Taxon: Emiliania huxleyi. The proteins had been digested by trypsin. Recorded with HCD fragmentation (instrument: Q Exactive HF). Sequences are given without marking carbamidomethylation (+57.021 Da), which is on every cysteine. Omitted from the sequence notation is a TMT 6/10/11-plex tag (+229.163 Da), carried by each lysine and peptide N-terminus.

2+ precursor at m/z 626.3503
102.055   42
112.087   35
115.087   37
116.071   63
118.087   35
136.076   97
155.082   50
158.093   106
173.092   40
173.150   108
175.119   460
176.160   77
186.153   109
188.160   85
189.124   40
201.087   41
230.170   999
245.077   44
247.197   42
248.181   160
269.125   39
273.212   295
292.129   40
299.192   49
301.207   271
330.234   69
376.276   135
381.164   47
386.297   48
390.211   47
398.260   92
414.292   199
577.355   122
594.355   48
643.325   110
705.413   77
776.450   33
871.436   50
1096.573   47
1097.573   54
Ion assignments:
  102.055 Imm-E
  112.087 Imm-R-NH3
  136.076 Imm-Y
  158.093 y1-NH3
  175.119 y1
  230.170 cleaved tag
  273.212 a1
  301.207 b1
  386.297 a2
  414.292 b2
  577.355 b3
  705.413 b4
  776.450 b5
Proposed peptide: ALYQATAER
Match confidence: 0.99
Modifications: only the fixed ones | Chemical formula: C52[13C]4H91N14[15N]O17 | Calculated monoisotopic mass: 1250.6822 Da | Mass error: +3.1 ppm | Cleavages seen: 6 of 8 | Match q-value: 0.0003 | Protein match: Uncharacterized protein (EMIHUDRAFT_212369, R1DH35) | Species: Emiliania huxleyi | Measured neutral mass: 1250.686 Da | Order not shown by the fragments: T6-E8